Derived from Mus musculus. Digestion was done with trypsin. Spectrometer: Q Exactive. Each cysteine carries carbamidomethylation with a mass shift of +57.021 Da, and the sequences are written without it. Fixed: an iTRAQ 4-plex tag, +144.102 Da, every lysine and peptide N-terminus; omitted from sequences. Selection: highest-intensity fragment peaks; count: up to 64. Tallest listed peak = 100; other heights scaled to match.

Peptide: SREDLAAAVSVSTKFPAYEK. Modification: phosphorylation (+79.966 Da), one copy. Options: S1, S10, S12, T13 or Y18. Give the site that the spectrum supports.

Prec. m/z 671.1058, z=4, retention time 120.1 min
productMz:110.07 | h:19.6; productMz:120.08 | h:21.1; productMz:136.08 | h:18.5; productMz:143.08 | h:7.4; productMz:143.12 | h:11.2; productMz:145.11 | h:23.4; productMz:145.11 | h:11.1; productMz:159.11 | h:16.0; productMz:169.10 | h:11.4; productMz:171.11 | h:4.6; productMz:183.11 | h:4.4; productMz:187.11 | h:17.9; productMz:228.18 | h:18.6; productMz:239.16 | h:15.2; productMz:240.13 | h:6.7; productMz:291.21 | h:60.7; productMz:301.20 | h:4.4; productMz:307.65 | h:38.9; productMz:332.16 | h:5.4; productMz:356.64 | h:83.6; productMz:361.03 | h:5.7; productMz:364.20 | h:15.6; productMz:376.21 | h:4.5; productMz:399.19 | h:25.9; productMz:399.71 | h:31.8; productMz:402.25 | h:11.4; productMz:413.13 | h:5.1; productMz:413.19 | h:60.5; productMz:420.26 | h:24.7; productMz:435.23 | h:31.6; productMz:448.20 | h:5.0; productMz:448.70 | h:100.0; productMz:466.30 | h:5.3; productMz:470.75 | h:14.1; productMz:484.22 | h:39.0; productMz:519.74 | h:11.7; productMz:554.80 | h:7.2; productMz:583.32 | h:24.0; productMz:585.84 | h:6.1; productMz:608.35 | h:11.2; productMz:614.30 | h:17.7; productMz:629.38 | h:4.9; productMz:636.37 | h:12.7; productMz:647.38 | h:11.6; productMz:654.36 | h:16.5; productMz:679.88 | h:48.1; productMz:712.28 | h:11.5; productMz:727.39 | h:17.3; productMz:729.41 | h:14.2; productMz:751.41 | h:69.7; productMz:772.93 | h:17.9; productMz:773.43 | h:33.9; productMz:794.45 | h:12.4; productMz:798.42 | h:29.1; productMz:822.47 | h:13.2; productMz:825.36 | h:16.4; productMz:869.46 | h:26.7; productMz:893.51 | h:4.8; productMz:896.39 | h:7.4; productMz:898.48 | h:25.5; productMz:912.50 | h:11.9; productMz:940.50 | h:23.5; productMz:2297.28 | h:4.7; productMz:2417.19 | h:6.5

Putting the modification on S1 matches b4^2 at 356.64, b5^2 at 413.19 and b6^2 at 448.70; putting it on S10 does not. b4^2 at 356.64, b5^2 at 413.19 and b6^2 at 448.70: consistent with S1, not with S12. S1 fits b4^2 at 356.64, b5^2 at 413.19 and b6^2 at 448.70; the alternative, T13, fails to. The modification is on S1: S(+79.97)REDLAAAVSVSTKFPAYEK.

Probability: 0.99
Marked peaks: 120.08 Imm-F; 136.08 Imm-Y; 143.08 int AA; 143.12 int AV-28; 145.11 tag ion; 159.11 int VS-28; 169.10 int PA; 171.11 int AV; 187.11 int VS; 291.21 y1; 307.65 b4-98^2; 332.16 int PAY; 356.64 b4^2; 364.20 b5-98^2; 376.21 y5^2; 399.71 b6-98^2; 402.25 y2-18; 413.19 b5^2; 420.26 y2; 435.23 b7-98^2; 448.70 b6^2; 470.75 b8-98^2; 484.22 b7^2; 519.74 b8^2; 583.32 y3; 585.84 y7^2; 608.35 int STKF; 614.30 b4-98; 636.37 y8^2; 654.36 y4; 679.88 y9^2; 712.28 b4; 727.39 b5-98; 729.41 y10^2; 751.41 y5; 772.93 y11^2; 798.42 b6-98; 822.47 y12^2; 825.36 b5; 869.46 b7-98; 893.51 y14^2; 898.48 y6; 940.50 b8-98